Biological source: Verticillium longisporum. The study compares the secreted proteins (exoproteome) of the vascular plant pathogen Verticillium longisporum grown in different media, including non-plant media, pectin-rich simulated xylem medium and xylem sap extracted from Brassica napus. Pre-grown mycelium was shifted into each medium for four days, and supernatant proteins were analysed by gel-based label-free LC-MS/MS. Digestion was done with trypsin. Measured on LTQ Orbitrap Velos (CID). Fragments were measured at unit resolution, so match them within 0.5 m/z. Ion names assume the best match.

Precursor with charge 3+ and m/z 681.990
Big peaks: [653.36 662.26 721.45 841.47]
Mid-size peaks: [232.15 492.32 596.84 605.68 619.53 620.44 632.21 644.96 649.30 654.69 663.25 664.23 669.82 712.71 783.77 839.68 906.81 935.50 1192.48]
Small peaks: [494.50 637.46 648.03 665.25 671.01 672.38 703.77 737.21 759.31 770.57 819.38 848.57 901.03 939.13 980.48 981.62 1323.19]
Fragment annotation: y2+ at 232.15; y4+ at 492.32; y5+ at 620.44; y6+ at 721.45; y8+ at 935.50; b8+ at 980.48; b10++ at 605.68; b11++ at 662.26; b14++ at 841.47; b15++ at 906.81; b10-H2O++ at 596.84; b11-H2O++ at 653.36
Candidate peptides:
#1 M(ox)SLIM(ox)SWVETITQEMGR - 0.90
Modified residues: oxidation on M1 and oxidation on M5
Elemental formula: C86H142N22O29S3
Theoretical neutral mass: 2042.9475 Da
Neutral mass: 2042.948 Da